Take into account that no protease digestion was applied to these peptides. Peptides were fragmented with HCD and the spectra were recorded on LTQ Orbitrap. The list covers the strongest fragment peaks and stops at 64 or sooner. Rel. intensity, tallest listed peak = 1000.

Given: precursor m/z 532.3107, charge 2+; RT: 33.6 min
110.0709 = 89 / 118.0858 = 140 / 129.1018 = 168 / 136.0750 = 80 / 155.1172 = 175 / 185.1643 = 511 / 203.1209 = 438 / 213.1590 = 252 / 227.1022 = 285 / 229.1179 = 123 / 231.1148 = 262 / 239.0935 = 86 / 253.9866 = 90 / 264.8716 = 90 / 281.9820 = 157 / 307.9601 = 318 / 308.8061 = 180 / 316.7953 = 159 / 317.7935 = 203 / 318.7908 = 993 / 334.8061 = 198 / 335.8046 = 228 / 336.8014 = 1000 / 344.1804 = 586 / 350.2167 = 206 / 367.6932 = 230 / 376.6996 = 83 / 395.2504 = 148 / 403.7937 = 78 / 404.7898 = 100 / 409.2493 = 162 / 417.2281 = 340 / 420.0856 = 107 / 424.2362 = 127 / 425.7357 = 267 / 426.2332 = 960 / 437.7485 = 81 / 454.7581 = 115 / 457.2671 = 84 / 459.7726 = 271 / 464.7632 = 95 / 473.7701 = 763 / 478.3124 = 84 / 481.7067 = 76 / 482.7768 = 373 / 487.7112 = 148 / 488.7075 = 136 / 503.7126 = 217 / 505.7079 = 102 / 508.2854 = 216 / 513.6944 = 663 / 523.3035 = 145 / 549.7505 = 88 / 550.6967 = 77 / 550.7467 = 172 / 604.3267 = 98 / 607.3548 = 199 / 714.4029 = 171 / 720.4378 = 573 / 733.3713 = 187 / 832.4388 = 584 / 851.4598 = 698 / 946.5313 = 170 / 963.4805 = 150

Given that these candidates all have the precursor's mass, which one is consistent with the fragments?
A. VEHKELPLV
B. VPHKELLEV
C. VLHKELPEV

It is C, VLHKELPEV. Looking at matched b and y ions, we get 6 for A, 5 for B and 15 for C.

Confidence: confident, 99%
Fragment ions:
118.0858 → y1
344.1804 → y3
457.2671 → y4
714.4029 → y6
851.4598 → y7
426.2332 → y7^2
482.7768 → y8^2
213.1590 → b2
350.2167 → b3
478.3124 → b4
607.3548 → b5
720.4378 → b6
409.2493 → b7^2
946.5313 → b8
473.7701 → b8^2
229.1179 → y2-H2O
417.2281 → y7-H2O^2
464.7632 → b8-H2O^2
185.1643 → a2
523.3035 → p-H2O^2
227.1022 → int PE
508.2854 → int LHKE
110.0709 → immonium H